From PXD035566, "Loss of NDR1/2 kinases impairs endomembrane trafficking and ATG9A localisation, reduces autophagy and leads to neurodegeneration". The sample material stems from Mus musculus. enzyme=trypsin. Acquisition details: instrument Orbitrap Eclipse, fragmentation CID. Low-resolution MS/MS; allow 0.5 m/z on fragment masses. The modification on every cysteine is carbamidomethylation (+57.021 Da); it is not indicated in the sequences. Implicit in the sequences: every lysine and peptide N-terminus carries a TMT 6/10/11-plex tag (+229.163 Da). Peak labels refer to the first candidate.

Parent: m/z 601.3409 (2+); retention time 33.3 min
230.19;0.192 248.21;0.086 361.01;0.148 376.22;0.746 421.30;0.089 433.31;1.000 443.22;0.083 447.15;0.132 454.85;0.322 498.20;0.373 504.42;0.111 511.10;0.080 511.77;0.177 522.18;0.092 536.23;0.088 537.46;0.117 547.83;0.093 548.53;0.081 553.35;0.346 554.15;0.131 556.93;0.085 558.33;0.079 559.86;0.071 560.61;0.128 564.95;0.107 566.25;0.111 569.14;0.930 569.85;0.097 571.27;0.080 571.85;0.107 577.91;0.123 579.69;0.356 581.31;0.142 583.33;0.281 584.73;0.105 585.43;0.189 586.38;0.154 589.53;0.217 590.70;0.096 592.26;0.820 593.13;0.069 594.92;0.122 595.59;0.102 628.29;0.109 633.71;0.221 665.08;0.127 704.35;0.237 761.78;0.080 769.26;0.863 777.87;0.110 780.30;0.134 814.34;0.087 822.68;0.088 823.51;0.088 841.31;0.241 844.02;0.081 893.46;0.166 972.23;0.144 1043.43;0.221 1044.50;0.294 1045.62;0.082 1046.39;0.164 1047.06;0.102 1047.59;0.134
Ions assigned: y1 +K at 376.22 | y2 +G at 433.31 | y5 +VGD at 704.35 | y6 +H at 841.31 | y6(2+) at 421.30 | b1 +M at 361.01 | b2 +H at 498.20 | b5 +VGD at 769.26 | a3 at 569.14 | p-H2O(2+) at 592.26
Peptide matches: {"MHVGDGK": "85%"}
Modifications: only the fixed ones
Monoisotopic mass: 1200.6691 Da
Precursor mass error: -1.5 ppm
Explained intensity: 42%
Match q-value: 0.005
Observed mass: 1200.667 Da
Residues the ladder does not order: V3-D5